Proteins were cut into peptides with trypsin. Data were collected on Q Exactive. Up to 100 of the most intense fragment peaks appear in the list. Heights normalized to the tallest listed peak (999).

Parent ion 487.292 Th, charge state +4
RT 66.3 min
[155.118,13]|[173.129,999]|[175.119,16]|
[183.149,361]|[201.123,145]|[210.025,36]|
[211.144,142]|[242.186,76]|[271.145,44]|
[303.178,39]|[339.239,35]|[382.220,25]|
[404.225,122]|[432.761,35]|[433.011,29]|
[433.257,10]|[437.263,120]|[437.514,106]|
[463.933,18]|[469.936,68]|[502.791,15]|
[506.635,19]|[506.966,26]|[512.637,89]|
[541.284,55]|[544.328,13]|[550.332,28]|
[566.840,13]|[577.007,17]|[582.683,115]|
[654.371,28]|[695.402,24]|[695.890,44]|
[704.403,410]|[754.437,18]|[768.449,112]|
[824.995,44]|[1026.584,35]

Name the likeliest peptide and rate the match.
TVPLKPQRPFKLHTAGR - high, 99%

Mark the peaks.
a2+ = 173.129, y12++ = 704.403, int(PL-CO) = 183.149, b2+ = 201.123, int(PL) = 211.144, y4+ = 404.225, y15++++ = 437.263, y15+++ = 582.683, y13++ = 768.449, y15++++ isotope = 437.514, y13+++ = 512.637, int(LK) = 242.186, y12+++ = 469.936, y5+ = 541.284, y5++ = 271.145, y12-NH3++ = 695.890, y14++ = 824.995, y3+ = 303.178, int(PLK) = 339.239, y9+ = 1026.584, y14+++ = 550.332, y6+ = 654.371, int(PQR) = 382.220, y12-H2O++ = 695.402, int(PQRPFK) = 754.437, y1+ = 175.119